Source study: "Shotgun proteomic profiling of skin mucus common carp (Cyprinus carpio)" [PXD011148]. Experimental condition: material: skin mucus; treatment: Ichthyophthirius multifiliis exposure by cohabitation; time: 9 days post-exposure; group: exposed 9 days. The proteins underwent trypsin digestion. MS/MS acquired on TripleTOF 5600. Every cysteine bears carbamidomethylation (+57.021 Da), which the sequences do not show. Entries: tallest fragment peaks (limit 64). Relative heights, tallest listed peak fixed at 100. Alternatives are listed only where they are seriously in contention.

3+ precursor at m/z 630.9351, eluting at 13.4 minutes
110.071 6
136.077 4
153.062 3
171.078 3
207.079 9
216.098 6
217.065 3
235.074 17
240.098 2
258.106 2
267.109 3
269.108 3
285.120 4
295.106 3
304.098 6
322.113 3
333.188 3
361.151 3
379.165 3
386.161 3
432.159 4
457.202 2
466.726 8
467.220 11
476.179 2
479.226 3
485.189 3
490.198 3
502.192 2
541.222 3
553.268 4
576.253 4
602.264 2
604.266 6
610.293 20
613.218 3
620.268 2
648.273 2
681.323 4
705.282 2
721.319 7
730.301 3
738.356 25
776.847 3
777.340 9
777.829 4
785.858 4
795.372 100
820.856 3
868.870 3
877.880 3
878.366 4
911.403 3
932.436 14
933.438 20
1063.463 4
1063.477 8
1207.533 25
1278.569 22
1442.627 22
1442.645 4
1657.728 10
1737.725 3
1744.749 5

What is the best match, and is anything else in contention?
#1 M(+15.99)SSQYAGSMHGGAGGYGTR [99%]

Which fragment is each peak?
Imm-H at 110.071 | Imm-Y at 136.077 | b2-CH4SO at 171.078 | a2 at 207.079 | internal-SQ at 216.098 | b2-H2O at 217.065 | b2 at 235.074 | b3-CH4SO at 258.106 | internal-MH at 269.108 | b3-H2O at 304.098 | y3 at 333.188 | b4-H2O at 432.159 | y10++ at 466.726 | y4-NH3 at 479.226 | y5 at 553.268 | y13++ at 604.266 | y6 at 610.293 | b5 at 613.218 | b6-CH4SO at 620.268 | y7 at 681.323 | y15++ at 721.319 | y8 at 738.356 | y16-NH3++ at 776.847 | y9 at 795.372 | y10 at 932.436 | y11 at 1063.477 | y13 at 1207.533 | y14 at 1278.569

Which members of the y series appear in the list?
y3, y5, y6, y7, y8, y9, y10, y11, y13, y14 and y15.

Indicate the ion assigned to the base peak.
Peak m/z 795.372 -> y9: the last 9 residues (GGAGGYGTR), charge 1+.

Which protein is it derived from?
Keratin 91 (LOC109112079, A0A8C1M4Z8), residues 34 to 52 (other genes whose proteins hold it: 7).